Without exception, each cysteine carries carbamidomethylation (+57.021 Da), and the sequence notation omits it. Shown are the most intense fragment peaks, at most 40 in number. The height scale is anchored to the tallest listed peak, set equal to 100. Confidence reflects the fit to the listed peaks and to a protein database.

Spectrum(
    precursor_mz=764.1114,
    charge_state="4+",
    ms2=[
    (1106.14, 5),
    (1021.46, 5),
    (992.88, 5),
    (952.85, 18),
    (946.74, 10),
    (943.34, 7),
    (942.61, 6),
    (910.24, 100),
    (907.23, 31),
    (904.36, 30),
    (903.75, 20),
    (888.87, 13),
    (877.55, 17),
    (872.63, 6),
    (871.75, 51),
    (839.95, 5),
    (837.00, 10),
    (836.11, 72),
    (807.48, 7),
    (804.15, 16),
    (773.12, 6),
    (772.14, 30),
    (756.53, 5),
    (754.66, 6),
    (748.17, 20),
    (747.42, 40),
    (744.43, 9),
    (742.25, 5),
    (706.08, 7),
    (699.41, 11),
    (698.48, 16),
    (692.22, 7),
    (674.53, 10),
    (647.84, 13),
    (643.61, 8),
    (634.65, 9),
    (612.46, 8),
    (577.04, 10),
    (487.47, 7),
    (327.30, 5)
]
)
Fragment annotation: 772.14 [y15++] | 807.48 [y16++] | 836.11 [y17++] | 871.75 [y18++] | 907.23 [y19++] | 942.61 [y20++] | 992.88 [y21++] | 1021.46 [y22++] | 910.24 [y28+++] | 327.30 [b4+] | 888.87 [b28+++] | 747.42 [b17-H2O++] | 877.55 [y8+ or y27+++]
Candidates:
1. TPGAPPRS(ph)PAGTAAAGAPASSPEPSM(ox)RPGTGR [0.70]
2. T(ph)PGAPPRSPAGTAAAGAPASSPEPSM(ox)RPGTGR [0.15]
3. anything else [0.15]
Same sequence; the site is what is uncertain.
Precursor neutral mass: 3052.416 Da

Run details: The study asks which phosphorylation events depend on the kinase TAR1 in Chlamydomonas reinhardtii under photoautotrophic nitrogen-deficient conditions with air containing 5% CO2. Wild type, the tar1-1 mutant and a third line (C1, probably a complemented line) were sampled at 0, 0.5 and 6 h, with four replicates each, for phosphoproteomics. Phosphopeptide-enriched digests of Chlamydomonas cells analysed by LC-MS/MS on an LTQ Orbitrap. Recorded for this sample: organism: Chlamydomonas reinhardtii; material: cells; genotype: tar1-1 mutant; medium: photoautotrophic, nitrogen-deficient, air with 5% CO2. Digested with trypsin. The measurements were made on LTQ Orbitrap. Fragment m/z values are accurate only to about 0.5.